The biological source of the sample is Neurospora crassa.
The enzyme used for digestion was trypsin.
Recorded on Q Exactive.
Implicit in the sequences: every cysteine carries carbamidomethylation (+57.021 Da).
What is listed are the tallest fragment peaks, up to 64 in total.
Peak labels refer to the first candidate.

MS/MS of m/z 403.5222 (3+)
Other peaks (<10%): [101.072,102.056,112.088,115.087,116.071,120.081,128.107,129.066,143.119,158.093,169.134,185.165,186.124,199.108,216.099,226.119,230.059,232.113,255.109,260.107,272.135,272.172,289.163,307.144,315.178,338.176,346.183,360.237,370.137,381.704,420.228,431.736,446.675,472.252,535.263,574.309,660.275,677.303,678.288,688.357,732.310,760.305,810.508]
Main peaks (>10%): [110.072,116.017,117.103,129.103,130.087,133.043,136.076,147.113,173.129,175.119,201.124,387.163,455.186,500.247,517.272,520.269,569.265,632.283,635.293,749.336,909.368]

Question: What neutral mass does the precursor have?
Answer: Take the m/z, subtract 1.00728, multiply what remains by 3, and you get 1207.545 Da.

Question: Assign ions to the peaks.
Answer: 175.119 [y1 +R]; 360.237 [y3 +GK]; 520.269 [y4 +C]; 635.293 [y5 +D]; 749.336 [y6 +N]; 909.368 [y7 +C]; 455.186 [y7²⁺]; 201.124 [b2 +SL]; 158.093 [y1-NH3]; 732.310 [y6-NH3]; 446.675 [y7-NH3²⁺]; 173.129 [a2]; 112.088 [imm. R-NH3]; 133.043 [imm. C(cam)]

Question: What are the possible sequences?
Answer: SLVCNDCGKR, probability 99%

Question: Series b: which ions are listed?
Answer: b2.